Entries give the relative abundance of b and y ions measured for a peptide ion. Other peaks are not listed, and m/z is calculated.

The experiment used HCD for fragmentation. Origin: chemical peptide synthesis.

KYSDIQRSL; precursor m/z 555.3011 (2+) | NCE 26
• 132.102:1 (y1)
• 219.134:2 (y2)
• 292.166:19 (b2)
• 375.235:5 (y3)
• 379.198:3 (b3)
• 446.238:8 (b7(2+))
• 489.754:7 (b8(2+))
• 491.254:3 (y8(2+))
• 494.225:15 (b4)
• 503.294:14 (y4)
• 607.309:5 (b5)
• 616.378:30 (y5)
• 731.405:14 (y6)
• 735.367:2 (b6)
• 818.437:100 (y7)
• 981.500:94 (y8)

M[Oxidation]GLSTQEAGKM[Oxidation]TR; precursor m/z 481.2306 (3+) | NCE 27
• 175.119:3 (y1)
• 205.064:18 (b2)
• 276.167:2 (y2)
• 304.663:3 (y5(2+))
• 318.148:18 (b3)
• 340.181:11 (y6(2+))
• 404.703:4 (y7(2+))
• 423.202:5 (y3)
• 468.732:11 (y8(2+))
• 510.245:3 (b10(2+))
• 519.256:20 (y9(2+))
• 551.297:2 (y4)
• 562.772:100 (y10(2+))
• 608.318:15 (y5)
• 619.314:24 (y11(2+))
• 647.825:39 (y12(2+))
• 679.356:10 (y6)
• 763.329:2 (b7)
• 808.398:9 (y7)
• 936.457:3 (y8)

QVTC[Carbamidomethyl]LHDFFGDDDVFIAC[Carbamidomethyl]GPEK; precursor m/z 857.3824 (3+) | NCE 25
• 147.113:7 (y1)
• 187.108:2 (y3(2+))
• 228.134:14 (b2)
• 329.182:3 (b3)
• 373.208:26 (y3)
• 387.694:4 (y7(2+))
• 430.230:13 (y4)
• 461.229:10 (y8(2+))
• 510.763:2 (y9(2+))
• 590.260:25 (y5)
• 660.788:2 (b11(2+))
• 661.297:65 (y6)
• 774.381:60 (y7)
• 775.814:58 (b13(2+))
• 825.349:24 (b14(2+))
• 898.883:7 (b15(2+))
• 921.450:100 (y8)
• 984.925:4 (y17(2+))
• 1001.451:4 (b8)
• 1020.518:13 (y9)
• 1121.483:3 (y19(2+))
• 1135.545:7 (y10)
• 1148.519:4 (b9)
• 1172.006:21 (y20(2+))
• 1221.541:4 (y21(2+))
• 1250.572:3 (y11)
• 1422.621:6 (y13)
• 1550.622:6 (b13)
• 1649.690:5 (b14)

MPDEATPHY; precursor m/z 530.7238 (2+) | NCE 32
• 182.081:6 (y1)
• 229.101:6 (b2)
• 259.124:1 (y4(2+))
• 319.140:33 (y2)
• 344.127:7 (b3)
• 416.193:93 (y3)
• 416.677:1 (y7(2+))
• 440.187:5 (b8(2+))
• 465.204:100 (y8(2+))
• 473.170:4 (b4)
• 517.241:9 (y4)
• 544.207:2 (b5)
• 588.278:15 (y5)
• 645.255:6 (b6)
• 717.320:25 (y6)
• 742.308:3 (b7)
• 832.347:54 (y7)
• 879.367:1 (b8)
• 929.400:40 (y8)

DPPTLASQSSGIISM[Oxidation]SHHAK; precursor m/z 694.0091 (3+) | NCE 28
• 147.113:6 (y1)
• 213.087:24 (b2)
• 218.150:1 (y2)
• 310.140:7 (b3)
• 355.209:5 (y3)
• 407.187:2 (y7(2+))
• 411.187:8 (b4)
• 463.729:2 (y8(2+))
• 492.268:1 (y4)
• 524.271:8 (b5)
• 548.782:1 (y10(2+))
• 579.300:5 (y5)
• 595.309:9 (b6)
• 635.814:5 (y12(2+))
• 682.341:7 (b7)
• 699.843:4 (y13(2+))
• 726.335:2 (y6)
• 743.359:24 (y14(2+))
• 778.878:41 (y15(2+))
• 813.367:11 (y7)
• 835.420:18 (y16(2+))
• 885.944:20 (y17(2+))
• 926.451:17 (y8)
• 934.470:100 (y18(2+))
• 1041.485:2 (b11)
• 1096.557:4 (y10)
• 1154.569:1 (b12)
• 1183.589:2 (y11)
• 1270.621:4 (y12)

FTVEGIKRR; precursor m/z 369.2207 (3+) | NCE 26
• 175.119:3 (y1)
• 230.161:1 (y3(2+))
• 249.123:6 (b2)
• 286.703:1 (y4(2+))
• 315.214:9 (y5(2+))
• 331.220:1 (y2)
• 379.735:14 (y6(2+))
• 429.269:90 (y7(2+))
• 459.315:1 (y3)
• 466.272:1 (b8(2+))
• 479.793:100 (y8(2+))
• 629.421:1 (y5)
• 758.463:1 (y6)